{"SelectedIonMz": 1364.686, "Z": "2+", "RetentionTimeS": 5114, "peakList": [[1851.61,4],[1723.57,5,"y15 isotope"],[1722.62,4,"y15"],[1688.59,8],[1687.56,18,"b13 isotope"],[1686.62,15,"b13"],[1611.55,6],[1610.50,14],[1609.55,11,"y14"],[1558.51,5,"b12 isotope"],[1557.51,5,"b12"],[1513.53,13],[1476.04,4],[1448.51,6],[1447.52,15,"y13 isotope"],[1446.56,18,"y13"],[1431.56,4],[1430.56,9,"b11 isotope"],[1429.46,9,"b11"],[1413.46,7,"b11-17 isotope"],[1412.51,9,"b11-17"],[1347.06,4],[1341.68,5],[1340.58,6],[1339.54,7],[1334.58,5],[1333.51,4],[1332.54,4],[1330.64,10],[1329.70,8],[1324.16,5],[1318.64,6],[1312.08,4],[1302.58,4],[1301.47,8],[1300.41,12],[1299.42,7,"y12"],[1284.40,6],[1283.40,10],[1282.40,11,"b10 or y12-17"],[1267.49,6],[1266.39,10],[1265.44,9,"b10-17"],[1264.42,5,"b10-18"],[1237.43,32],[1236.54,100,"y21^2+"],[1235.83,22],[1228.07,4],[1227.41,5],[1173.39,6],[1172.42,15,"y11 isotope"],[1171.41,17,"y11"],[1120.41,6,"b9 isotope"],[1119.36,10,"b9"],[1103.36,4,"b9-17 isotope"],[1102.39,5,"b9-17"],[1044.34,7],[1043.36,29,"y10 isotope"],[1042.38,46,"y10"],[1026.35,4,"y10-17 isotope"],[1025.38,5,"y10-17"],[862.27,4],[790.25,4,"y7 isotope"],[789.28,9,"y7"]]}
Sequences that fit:
1. [Carbamidomethyl]-SIPVFNYQLYFQEPGVAEAELEK (confidence 35%)
Precursor neutral mass: 2727.357 Da

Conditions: Recorded for this sample: material: liver. Digestion enzyme: trypsin. The fragmentation method was CID. The fragment scans are low resolution (about ±0.5 m/z).